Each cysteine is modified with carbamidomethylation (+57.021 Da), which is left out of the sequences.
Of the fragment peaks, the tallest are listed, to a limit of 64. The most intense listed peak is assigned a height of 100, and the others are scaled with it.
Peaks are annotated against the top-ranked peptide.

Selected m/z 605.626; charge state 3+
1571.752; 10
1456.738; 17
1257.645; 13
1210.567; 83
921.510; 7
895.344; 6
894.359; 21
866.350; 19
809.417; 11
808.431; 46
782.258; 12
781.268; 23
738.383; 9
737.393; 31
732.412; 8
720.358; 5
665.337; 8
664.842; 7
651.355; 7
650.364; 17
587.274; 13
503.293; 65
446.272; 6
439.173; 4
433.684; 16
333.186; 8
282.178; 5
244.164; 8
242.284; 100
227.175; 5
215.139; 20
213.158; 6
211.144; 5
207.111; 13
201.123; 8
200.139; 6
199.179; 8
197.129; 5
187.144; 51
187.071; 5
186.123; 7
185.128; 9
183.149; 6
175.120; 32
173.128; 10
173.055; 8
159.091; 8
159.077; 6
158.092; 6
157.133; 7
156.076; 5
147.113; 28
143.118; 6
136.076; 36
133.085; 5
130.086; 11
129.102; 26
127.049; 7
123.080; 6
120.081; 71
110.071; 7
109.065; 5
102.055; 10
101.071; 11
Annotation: -
Suggested sequence: no peptide assigned

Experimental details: Sample origin: Homo sapiens. Conditions of this sample: strain: HCT116 RAD21-mAID-mClover OsTIR1; material: chromatin-bound protein immunoprecipitate. Enzyme: trypsin. The data come from Q Exactive. Note that fragments of known charge are reported as if singly charged.